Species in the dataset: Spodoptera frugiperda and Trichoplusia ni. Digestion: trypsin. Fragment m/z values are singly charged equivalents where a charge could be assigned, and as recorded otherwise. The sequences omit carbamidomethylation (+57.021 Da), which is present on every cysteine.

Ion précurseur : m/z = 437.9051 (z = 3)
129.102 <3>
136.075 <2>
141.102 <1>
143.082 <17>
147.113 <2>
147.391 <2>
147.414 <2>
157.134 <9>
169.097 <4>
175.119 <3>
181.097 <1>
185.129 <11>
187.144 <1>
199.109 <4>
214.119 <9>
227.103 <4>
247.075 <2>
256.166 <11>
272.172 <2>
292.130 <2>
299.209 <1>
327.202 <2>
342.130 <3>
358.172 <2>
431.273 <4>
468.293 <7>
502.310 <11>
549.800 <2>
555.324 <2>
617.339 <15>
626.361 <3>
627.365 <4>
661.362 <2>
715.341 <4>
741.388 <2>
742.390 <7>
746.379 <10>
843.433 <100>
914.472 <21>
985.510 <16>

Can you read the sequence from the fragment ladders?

For the precursor at m/z 437.9051 in charge state 3+, the neutral mass is 1310.693 Da.

For the y series, read from the C-terminus and start from water plus a proton (19.018):
y1 147.113: +128.095 = K
y(n) 431.273: +284.160 = possibly Q + R (order not shown)
y(n) 502.310: +71.037 = A
y(n) 617.339: +115.029 = D
y(n) 746.379: +129.040 = E
y(n) 843.433: +97.054 = P
y(n) 914.472: +71.039 = A
y(n) 985.510: +71.038 = A
The gap from the last y ion to the whole peptide (MH+) is 326.19, which corresponds to an open gap

b ions, from the N-terminus, starting at a proton (1.007):
b2 143.082: +142.075 = possibly A + A
b3 214.119: +71.037 = A
b4 327.202: +113.083 = L/I

Reading, N- to C-terminus: {142.075}ALAAPEDA{284.160}K (unresolved stretches are given as masses). L is written for L/I.

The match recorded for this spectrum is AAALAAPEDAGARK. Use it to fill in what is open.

The gap of 142.075 is AA, calculated 142.074.
The gap of 284.160 is GAR, calculated 284.160.
The peptide's calculated mass is 1310.694 Da.

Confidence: high
Matched peaks:
m/z 843.433: y8
m/z 914.472: y9
m/z 143.082: b2
m/z 985.510: y10
m/z 617.339: y6
m/z 256.166: int AAL
m/z 185.129: int AL
m/z 502.310: y5
m/z 746.379: y7
m/z 157.134: int AL-CO
m/z 214.119: b3
m/z 169.097: int AP
m/z 199.109: int PE-CO
m/z 431.273: y4
m/z 227.103: int PE
m/z 342.130: int PED
m/z 129.102: y1-H2O
m/z 327.202: b4
m/z 147.113: y1
m/z 549.800: y11^2
m/z 299.209: a4
m/z 141.102: int AP-CO